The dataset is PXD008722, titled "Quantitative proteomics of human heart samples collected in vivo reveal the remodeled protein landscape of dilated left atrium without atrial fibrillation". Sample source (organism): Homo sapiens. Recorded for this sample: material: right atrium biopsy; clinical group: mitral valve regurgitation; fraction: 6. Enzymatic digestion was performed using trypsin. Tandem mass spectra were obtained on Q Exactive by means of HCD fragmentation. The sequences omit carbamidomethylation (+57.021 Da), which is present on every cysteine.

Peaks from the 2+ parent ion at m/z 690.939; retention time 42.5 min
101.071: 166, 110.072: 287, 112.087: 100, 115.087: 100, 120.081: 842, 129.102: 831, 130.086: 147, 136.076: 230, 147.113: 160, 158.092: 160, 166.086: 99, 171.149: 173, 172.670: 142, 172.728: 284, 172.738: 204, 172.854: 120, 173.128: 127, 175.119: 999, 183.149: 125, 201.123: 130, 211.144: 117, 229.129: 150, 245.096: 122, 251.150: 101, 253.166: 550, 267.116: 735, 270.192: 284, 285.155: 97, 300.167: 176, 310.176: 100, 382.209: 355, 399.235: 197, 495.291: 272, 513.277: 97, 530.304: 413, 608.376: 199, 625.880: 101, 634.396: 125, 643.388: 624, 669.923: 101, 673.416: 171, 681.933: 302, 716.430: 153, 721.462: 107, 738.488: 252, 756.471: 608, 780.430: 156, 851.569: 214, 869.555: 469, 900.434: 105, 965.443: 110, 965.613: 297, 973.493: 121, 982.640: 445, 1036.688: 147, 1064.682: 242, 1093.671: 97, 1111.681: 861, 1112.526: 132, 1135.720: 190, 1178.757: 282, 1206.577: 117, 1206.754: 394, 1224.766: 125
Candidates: {"LRELLIIGGVAAR": "firm"}
PTMs: none; Elemental formula: C62H113N19O16; Calculated mass: 1379.8613 Da; Share of listed intensity explained: 60%; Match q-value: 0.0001; Taxon: Homo sapiens; Measured neutral mass: 1379.863 Da; Residues the ladder does not order: none
Marked peaks: 112.087 imm(R-NH3); 158.092 y1-NH3; 175.119 y1; 229.129 y2-NH3; 253.166 b2-NH3; 270.192 b2; 285.155 internal GGVA; 300.167 y3-NH3; 382.209 b3-NH3; 399.235 b3; 495.291 b4-NH3; 513.277 y6-NH3; 530.304 y6; 608.376 b5-NH3; 625.880 y12-NH3++; 634.396 y12++; 643.388 y7; 681.933 precursor-H2O++; 721.462 b6-NH3; 738.488 b6; 756.471 y8; 851.569 b7; 869.555 y9; 965.613 b9; 982.640 y10; 1036.688 a10; 1064.682 b10; 1093.671 y11-H2O; 1111.681 y11; 1135.720 b11; 1178.757 a12; 1206.754 b12